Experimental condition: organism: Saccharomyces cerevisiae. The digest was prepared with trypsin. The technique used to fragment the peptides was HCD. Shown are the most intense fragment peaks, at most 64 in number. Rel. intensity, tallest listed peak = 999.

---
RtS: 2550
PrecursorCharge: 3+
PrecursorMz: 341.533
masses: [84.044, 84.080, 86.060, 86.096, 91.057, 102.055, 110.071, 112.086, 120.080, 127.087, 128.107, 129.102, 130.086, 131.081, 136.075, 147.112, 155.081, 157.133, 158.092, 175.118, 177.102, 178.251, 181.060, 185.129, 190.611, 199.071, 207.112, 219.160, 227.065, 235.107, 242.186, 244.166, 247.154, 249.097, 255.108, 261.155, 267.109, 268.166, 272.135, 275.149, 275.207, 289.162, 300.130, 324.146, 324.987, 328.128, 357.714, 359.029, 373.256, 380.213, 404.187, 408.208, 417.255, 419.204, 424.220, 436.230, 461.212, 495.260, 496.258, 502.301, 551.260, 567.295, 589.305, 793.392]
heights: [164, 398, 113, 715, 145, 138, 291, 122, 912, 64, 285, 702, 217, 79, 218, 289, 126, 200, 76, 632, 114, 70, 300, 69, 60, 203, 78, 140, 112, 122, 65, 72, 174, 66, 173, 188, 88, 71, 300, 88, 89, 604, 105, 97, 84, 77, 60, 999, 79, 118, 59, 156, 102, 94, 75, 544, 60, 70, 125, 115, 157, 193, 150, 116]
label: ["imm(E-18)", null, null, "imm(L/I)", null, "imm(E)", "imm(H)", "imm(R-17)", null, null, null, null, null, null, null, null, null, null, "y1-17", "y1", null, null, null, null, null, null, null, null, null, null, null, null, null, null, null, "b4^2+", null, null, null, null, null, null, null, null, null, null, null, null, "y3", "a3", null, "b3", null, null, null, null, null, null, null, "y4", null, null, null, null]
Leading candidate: RNHIEVVR
Estimated confidence: probable, 90%
Modified residues: none
Chemical formula: C43H75N17O12
Cleavages seen: 4 of 7
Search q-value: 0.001
Order not fixed by the main ion series: R1-H3